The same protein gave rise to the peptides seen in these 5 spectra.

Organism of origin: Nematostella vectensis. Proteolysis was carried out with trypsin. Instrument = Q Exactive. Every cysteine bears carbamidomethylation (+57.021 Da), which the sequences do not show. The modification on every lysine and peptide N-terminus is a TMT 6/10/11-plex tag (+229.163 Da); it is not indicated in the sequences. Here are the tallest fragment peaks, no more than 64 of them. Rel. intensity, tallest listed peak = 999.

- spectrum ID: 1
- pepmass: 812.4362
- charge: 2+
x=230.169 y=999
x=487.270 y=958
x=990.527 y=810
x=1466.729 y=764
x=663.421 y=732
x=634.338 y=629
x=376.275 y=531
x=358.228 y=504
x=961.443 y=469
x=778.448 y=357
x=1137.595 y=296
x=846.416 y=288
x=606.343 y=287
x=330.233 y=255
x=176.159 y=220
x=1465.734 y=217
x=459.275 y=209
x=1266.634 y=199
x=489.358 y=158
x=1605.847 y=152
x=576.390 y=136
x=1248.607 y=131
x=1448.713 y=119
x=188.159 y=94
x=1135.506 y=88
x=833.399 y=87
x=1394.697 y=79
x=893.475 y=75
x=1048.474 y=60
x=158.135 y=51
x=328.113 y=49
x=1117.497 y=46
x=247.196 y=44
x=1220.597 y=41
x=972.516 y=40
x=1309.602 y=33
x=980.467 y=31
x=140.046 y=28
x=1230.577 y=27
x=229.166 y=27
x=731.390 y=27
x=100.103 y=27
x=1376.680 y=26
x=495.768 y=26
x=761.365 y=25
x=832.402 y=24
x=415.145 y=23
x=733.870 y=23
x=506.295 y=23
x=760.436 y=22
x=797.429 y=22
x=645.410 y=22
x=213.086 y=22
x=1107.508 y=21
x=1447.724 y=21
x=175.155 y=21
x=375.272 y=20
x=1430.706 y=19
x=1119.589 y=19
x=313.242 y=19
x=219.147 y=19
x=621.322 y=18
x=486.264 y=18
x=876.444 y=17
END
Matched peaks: 376.275 y1 +K, 489.358 y2 +L, 576.390 y3 +S, 663.421 y4 +S, 778.448 y5 +D, 893.475 y6 +D, 990.527 y7 +P, 495.768 y7 2+, 1137.595 y8 +F, 1266.634 y9 +E, 358.228 b1 +Q, 487.270 b2 +E, 634.338 b3 +F, 731.390 b4 +P, 846.416 b5 +D, 961.443 b6 +D, 1048.474 b7 +S, 1135.506 b8 +S, 645.410 y4-H2O, 760.436 y5-H2O, 876.444 y6-NH3, 972.516 y7-H2O, 1119.589 y8-H2O, 1117.497 b8-H2O, 1230.577 b9-H2O, 330.233 a1, 459.275 a2, 606.343 a3, 1107.508 a8, 213.086 int. PD, 328.113 int. PDD, 415.145 int. PDDS, 230.169 cleaved tag
Putative peptide: QEFPDDSSLK
Estimated probability: 0.99

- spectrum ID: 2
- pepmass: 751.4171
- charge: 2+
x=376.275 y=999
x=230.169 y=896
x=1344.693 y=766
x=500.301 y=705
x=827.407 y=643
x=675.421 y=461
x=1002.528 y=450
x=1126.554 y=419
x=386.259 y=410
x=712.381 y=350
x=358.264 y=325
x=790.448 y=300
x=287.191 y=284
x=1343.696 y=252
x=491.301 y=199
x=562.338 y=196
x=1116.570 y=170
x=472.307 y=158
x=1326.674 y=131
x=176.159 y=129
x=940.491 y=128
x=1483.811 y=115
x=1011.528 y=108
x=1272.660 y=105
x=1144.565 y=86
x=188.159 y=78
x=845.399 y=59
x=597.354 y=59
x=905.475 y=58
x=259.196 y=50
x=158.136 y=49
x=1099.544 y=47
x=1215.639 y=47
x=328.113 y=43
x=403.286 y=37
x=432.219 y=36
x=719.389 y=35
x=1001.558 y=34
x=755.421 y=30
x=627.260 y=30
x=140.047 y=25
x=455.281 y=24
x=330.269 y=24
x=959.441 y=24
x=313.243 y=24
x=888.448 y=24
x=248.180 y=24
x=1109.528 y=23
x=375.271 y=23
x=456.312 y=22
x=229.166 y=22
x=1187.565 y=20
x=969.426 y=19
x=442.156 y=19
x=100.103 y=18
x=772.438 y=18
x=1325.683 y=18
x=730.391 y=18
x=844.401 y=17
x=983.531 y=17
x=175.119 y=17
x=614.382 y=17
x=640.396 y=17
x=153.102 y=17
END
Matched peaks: 376.275 y1 +K, 491.301 y2 +D, 562.338 y3 +A, 675.421 y4 +L, 790.448 y5 +D, 905.475 y6 +D, 1002.528 y7 +P, 1116.570 y8 +N, 1215.639 y9 +V, 287.191 b1 +G, 386.259 b2 +V, 500.301 b3 +N, 597.354 b4 +P, 712.381 b5 +D, 827.407 b6 +D, 940.491 b7 +L, 1011.528 b8 +A, 1126.554 b9 +D, 772.438 y5-H2O, 888.448 y6-NH3, 1099.544 y8-NH3, 1109.528 b9-NH3, 259.196 a1, 358.264 a2, 472.307 a3, 983.531 a8, 328.113 int. PDD, 442.156 int. NPDD, 627.260 int. PDDLAD, 230.169 cleaved tag
Putative peptide: GVNPDDLADK
Estimated probability: 0.99

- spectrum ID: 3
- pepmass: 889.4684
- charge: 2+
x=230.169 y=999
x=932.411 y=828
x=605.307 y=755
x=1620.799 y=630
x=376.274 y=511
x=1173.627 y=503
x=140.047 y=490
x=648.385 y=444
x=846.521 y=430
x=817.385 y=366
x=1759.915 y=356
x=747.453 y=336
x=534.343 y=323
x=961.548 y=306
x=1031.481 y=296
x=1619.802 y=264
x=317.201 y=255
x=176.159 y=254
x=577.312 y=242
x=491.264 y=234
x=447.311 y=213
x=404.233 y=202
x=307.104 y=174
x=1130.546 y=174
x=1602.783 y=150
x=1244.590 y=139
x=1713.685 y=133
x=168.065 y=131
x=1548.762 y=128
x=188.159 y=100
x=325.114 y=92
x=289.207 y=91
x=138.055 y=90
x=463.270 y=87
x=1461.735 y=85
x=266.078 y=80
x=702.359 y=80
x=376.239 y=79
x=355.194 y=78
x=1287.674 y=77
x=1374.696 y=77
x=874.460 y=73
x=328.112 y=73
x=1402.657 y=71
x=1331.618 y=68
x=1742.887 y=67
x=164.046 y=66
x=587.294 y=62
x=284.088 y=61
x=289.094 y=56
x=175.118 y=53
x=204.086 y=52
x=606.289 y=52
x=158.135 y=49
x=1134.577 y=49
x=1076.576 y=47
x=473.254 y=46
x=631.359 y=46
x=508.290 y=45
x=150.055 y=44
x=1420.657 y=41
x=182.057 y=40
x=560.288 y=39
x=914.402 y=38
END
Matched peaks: 376.274 y1 +K, 447.311 y2 +A, 534.343 y3 +S, 648.385 y4 +N, 747.453 y5 +V, 846.521 y6 +V, 961.548 y7 +D, 1076.576 y8 +D, 1173.627 y9 +P, 1287.674 y10 +N, 1374.696 y11 +S, 1461.735 y12 +S, 317.201 b1 +S, 404.233 b2 +S, 491.264 b3 +S, 605.307 b4 +N, 702.359 b5 +P, 817.385 b6 +D, 932.411 b7 +D, 1031.481 b8 +V, 1130.546 b9 +V, 1244.590 b10 +N, 1331.618 b11 +S, 1402.657 b12 +A, 631.359 y4-NH3, 473.254 b3-H2O, 587.294 b4-H2O, 914.402 b7-H2O, 289.207 a1, 376.239 a2, 463.270 a3, 577.312 a4, 328.112 int. PDD, 230.169 cleaved tag
Putative peptide: SSSNPDDVVNSAK
Estimated probability: 0.99

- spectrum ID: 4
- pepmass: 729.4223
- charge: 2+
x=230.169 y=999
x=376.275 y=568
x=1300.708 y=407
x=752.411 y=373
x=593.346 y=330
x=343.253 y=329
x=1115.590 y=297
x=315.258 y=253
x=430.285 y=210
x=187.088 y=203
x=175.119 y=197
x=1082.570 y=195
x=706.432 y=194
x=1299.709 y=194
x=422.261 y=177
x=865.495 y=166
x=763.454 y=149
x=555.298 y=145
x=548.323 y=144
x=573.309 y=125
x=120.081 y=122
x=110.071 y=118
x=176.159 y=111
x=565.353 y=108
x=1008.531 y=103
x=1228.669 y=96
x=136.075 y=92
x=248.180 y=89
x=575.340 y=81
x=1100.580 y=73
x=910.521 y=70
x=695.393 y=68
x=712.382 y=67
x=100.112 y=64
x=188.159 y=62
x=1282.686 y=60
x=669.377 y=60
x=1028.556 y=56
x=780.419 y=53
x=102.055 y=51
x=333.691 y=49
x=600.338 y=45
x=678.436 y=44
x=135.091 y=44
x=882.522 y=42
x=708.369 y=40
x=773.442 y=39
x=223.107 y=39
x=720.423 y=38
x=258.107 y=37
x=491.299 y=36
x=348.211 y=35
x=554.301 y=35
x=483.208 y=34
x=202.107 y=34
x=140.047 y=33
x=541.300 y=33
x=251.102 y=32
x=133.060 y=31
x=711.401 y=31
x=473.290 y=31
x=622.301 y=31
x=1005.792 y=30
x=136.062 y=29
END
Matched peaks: 376.275 y1 +K, 491.299 y2 +D, 548.323 y3 +G, 695.393 y4 +F, 752.411 y5 +G, 865.495 y6 +I, 1028.556 y7 +Y, 1115.590 y8 +S, 343.253 b1 +I, 430.285 b2 +S, 593.346 b3 +Y, 706.432 b4 +I, 763.454 b5 +G, 910.521 b6 +F, 1082.570 b8 +GD, 473.290 y2-H2O, 575.340 b3-H2O, 315.258 a1, 565.353 a3, 678.436 a4, 882.522 a6, 720.423 prec-H2O 2+, 223.107 int. SY-CO, 251.102 int. SY, 120.081 imm F, 136.075 imm Y, 230.169 cleaved tag
Putative peptide: ISYIGFGDK
Estimated probability: 0.99

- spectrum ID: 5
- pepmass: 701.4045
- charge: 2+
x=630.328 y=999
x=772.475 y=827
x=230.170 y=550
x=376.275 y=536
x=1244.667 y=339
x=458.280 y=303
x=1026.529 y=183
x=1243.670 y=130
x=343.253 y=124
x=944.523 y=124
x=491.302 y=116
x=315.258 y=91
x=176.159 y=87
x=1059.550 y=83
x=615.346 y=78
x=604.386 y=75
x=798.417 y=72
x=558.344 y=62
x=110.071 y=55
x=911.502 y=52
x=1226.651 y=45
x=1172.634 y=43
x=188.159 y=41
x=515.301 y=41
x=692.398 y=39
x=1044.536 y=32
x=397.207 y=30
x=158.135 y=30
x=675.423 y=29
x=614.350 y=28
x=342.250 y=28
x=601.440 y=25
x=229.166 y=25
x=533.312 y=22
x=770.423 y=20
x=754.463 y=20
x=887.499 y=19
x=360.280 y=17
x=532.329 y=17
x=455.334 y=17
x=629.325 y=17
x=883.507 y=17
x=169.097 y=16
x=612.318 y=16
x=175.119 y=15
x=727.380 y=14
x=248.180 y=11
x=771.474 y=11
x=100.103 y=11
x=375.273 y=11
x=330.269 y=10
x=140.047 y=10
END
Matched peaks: 376.275 y1 +K, 491.302 y2 +D, 604.386 y3 +L, 675.423 y4 +A, 772.475 y5 +P, 887.499 y6 +D, 944.523 y7 +G, 1059.550 y8 +D, 343.253 b1 +L, 458.280 b2 +D, 515.301 b3 +G, 630.328 b4 +D, 727.380 b5 +P, 798.417 b6 +A, 911.502 b7 +L, 1026.529 b8 +D, 754.463 y5-H2O, 612.318 b4-H2O, 315.258 a1, 770.423 a6, 883.507 a7, 692.398 prec-H2O 2+, 169.097 int. PA, 397.207 int. DPAL, 230.170 cleaved tag
Putative peptide: LDGDPALDK
Estimated probability: 0.99

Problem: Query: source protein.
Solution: VWFA domain-containing protein (NEMVEDRAFT_v1g207953, A7S7E3).